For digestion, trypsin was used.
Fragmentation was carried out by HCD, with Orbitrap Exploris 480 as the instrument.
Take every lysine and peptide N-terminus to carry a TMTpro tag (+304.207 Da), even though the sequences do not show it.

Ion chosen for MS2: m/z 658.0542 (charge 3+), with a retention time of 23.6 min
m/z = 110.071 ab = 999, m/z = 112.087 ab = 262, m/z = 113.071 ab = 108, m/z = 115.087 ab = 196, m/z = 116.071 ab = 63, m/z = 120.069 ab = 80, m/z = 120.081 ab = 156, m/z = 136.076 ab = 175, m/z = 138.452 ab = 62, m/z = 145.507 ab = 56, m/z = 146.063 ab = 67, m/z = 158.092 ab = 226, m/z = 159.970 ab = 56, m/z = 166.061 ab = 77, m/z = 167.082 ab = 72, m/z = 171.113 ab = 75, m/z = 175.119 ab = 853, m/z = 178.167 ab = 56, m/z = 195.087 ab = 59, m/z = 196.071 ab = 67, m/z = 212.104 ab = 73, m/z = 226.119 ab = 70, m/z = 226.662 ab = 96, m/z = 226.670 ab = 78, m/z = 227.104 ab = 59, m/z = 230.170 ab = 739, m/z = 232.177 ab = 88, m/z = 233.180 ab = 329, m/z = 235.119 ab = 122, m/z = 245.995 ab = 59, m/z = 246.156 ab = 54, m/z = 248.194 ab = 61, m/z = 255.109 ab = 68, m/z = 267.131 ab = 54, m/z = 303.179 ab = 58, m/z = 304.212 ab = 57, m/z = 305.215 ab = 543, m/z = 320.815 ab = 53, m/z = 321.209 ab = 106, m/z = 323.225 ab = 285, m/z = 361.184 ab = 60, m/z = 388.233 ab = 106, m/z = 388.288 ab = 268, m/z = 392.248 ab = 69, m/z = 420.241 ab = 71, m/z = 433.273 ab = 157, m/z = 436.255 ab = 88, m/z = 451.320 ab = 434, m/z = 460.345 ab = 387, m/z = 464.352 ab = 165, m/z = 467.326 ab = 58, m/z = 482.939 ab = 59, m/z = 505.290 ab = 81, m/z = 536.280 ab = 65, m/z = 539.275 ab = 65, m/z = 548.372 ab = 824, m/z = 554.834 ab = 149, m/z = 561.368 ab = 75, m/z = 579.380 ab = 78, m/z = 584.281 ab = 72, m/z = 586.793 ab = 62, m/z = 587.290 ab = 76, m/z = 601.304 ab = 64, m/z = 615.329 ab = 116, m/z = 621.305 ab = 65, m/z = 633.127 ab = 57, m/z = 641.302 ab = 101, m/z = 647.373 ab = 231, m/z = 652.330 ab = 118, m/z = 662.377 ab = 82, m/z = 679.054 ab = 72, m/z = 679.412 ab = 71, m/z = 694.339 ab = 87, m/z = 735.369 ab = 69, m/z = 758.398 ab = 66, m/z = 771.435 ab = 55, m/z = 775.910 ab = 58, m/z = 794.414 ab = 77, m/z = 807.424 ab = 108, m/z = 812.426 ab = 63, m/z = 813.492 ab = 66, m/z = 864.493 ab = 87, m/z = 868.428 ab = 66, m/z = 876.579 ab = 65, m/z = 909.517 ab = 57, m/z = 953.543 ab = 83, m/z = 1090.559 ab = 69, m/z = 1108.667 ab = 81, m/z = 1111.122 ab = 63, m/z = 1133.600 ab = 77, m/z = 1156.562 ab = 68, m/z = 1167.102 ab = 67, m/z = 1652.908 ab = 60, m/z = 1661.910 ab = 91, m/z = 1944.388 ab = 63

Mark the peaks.
y1 +K 451.320 | y2 +P 548.372 | y3 +M 679.412 | y5 +AN 864.493 | b1 +Q 433.273 | b4 +KQD 1108.667 | b4^2 554.834 | b6^2 +AN 647.373 | y7-NH3 1090.559 | cleaved tag 305.215

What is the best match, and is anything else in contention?
QKQDANMPK
Conf.: 99%
Competing matches: none found

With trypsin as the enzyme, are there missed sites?
No cut occurred after K2, so the count is 1.

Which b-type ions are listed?
b1, b4 and b6.

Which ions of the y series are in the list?
y1, y2, y3 and y5.

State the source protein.
Cytoskeleton-associated protein 2 (CKAP2, Q8WWK9), residues 164 to 172.